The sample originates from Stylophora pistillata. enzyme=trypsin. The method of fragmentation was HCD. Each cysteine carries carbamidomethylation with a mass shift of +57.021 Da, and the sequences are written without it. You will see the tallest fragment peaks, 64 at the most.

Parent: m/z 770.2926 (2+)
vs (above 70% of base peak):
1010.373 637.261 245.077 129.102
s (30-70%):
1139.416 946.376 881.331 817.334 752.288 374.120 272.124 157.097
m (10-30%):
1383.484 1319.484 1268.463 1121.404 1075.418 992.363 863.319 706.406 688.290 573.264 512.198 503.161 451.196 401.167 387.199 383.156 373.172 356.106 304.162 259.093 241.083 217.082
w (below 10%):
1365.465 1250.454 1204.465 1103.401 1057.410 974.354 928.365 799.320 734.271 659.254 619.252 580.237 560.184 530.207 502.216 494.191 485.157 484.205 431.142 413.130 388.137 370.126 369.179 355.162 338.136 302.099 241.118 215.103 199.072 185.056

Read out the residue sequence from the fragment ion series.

Charge 2+ and m/z 770.2926 put the neutral mass of the precursor at 1538.571 Da.

Series: y; read from: C-terminus; start: water plus a proton (19.018):
y2 304.162: +285.144 = a gap that fits E + R, or V + W (order open)
y3 451.196: +147.034 = M(+15.99)
y4 580.237: +129.041 = E
y5 637.261: +57.024 = G
y6 752.288: +115.027 = D
y7 881.331: +129.043 = E
y8 1010.373: +129.042 = E
y9 1139.416: +129.043 = E
y10 1268.463: +129.047 = E
y11 1383.484: +115.021 = D
Whole peptide (MH+) minus the last y ion: 156.09 = a gap that fits R, or G + V (order open)

For the b series, read from the N-terminus and start from a proton (1.007):
b? 157.097: +156.090 = a gap that fits R, or G + V (order open)
b? 272.124: +115.027 = D
b? 401.167: +129.043 = E
b? 530.207: +129.040 = E
b? 659.254: +129.047 = E

Sequence with mass gaps: [156.090]DEEEEDGEM[Oxidation][285.144].

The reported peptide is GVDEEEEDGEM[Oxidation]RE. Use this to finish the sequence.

GV weighs 156.090, for the gap of 156.090.
RE weighs 285.144, for the gap of 285.144.
Peptide mass: 1538.568 Da (calculated).

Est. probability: 99%
Peak identities: 129.102 a2+, 157.097 b2+, 215.103 int. VD, 217.082 int. DE-CO, 241.083 int. EE-H2O, 245.077 int. DE, 259.093 int. EE, 272.124 b3+, 302.099 int. EDG, 304.162 y2+, 356.106 int. DEE-H2O, 370.126 int. EEE-H2O, 373.172 a4+, 374.120 int. DEE, 383.156 b4-H2O+, 387.199 y3-CH4SO+, 388.137 int. EEE, 401.167 b4+, 431.142 int. EEDG, 451.196 y3+, 502.216 a5+, 503.161 int. DEEE, 512.198 b5-H2O+, 530.207 b5+, 573.264 y5-CH4SO+, 580.237 y4+, 619.252 y5-H2O+, 637.261 y5+, 659.254 b6+, 688.290 y6-CH4SO+, 734.271 y6-H2O+, 752.288 y6+, 817.334 y7-CH4SO+, 863.319 y7-H2O+, 881.331 y7+, 946.376 y8-CH4SO+, 992.363 y8-H2O+, 1010.373 y8+, 1075.418 y9-CH4SO+, 1121.404 y9-H2O+, 1139.416 y9+, 1204.465 y10-CH4SO+, 1250.454 y10-H2O+, 1268.463 y10+, 1319.484 y11-CH4SO+, 1365.465 y11-H2O+, 1383.484 y11+